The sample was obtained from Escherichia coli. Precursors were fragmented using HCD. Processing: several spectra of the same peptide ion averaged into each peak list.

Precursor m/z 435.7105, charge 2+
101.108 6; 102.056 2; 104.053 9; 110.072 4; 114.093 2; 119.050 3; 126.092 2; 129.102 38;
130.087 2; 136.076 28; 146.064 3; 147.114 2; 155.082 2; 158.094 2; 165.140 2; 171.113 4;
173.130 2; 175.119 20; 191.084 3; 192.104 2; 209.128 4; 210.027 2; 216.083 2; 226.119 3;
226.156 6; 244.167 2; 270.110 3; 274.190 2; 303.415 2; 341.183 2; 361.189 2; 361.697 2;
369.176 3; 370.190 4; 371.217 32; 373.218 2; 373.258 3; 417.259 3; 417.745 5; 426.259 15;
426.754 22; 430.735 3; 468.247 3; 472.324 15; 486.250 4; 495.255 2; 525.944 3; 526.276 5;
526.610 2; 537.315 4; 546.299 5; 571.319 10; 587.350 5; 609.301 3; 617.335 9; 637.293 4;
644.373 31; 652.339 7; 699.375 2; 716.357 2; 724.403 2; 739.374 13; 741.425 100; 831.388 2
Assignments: 101.108 (imm K), 104.053 (imm M), 158.094 (y(1)-NH3), 175.119 (y(1)), 191.084 (a(2)), 361.189 (y(6)-H2O^2), 370.190 (y(6)^2), 537.315 (y(4)), 652.339 (y(5)), 739.374 (y(6))
Assignment: MSDSFKR
Est. probability: 0.90
Formula: C36H59N11O12S
Calculated mass: 869.4065 Da
Residues the ladder does not order: S4-K6